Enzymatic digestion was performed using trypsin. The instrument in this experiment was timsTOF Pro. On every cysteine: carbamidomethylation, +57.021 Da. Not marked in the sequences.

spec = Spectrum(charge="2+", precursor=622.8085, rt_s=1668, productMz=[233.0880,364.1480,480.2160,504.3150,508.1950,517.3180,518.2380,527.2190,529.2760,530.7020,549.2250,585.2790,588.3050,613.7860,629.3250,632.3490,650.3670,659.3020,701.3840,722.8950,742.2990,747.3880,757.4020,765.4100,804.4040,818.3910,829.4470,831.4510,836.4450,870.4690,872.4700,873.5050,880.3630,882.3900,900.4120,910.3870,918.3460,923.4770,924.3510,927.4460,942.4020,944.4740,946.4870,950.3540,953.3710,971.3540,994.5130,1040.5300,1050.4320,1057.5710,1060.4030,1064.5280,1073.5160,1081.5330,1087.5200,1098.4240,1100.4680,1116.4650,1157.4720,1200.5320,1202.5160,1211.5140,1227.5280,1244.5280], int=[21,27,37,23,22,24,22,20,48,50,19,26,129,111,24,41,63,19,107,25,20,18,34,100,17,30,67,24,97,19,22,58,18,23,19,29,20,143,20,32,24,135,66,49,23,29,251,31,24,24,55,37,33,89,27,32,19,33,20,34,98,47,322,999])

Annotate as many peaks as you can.
* 994.5130 = y10
* 923.4770 = y9
* 765.4100 = y7
* 836.4450 = y8
* 1064.5280 = y11-NH3
* 910.3870 = b9-H2O
* 233.0880 = b2-H2O
* 742.2990 = b7

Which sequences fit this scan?
YSASADFSVLGK, probability 99%